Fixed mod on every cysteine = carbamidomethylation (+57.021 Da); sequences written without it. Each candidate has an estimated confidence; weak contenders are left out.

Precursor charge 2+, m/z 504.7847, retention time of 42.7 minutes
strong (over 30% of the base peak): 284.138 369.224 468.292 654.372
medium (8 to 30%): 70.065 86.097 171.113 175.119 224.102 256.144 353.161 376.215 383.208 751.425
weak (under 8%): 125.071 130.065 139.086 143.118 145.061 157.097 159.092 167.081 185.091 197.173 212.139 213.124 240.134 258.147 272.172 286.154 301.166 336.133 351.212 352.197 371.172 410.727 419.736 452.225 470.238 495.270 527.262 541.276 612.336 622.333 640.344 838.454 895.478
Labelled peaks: 175.119: y1 +R, 272.172: y2 +P, 369.224: y3 +P, 468.292: y4 +V, 654.372: y5 +W, 751.425: y6 +P, 376.215: y6++, 838.454: y7 +S, 419.736: y7++, 895.478: y8 +G, 171.113: b2 +LG, 258.147: b3 +S, 541.276: b5 +PW, 640.344: b6 +V, 351.212: y3-H2O, 352.197: y3-NH3, 410.727: y7-H2O++, 240.134: b3-H2O, 622.333: b6-H2O, 143.118: a2, 145.061: int. GS, 157.097: int. SP-CO, 167.081: int. SP-H2O, 185.091: int. SP, 256.144: int. PW-CO, 284.138: int. PW, 286.154: int. WV, 353.161: int. SPW-H2O, 371.172: int. SPW, 383.208: int. PWV, 470.238: int. SPWV, 70.065: P immonium, 86.097: L/I immonium, 159.092: W immonium
Peptide candidates:
#1 LGSPWVPPR 99%
Formula: C48H73N13O11
Precursor mass error: -0.4 ppm
Taxon: Sordaria macrospora

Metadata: The material is from Sordaria macrospora. Sample conditions: strain: R19027 (wild type); genotype: wild type; genome: PRJNA391581; material: mycelium; time: 7 days; medium: BMM liquid medium; method: trypsin digestion, pH 8. Digestion: trypsin.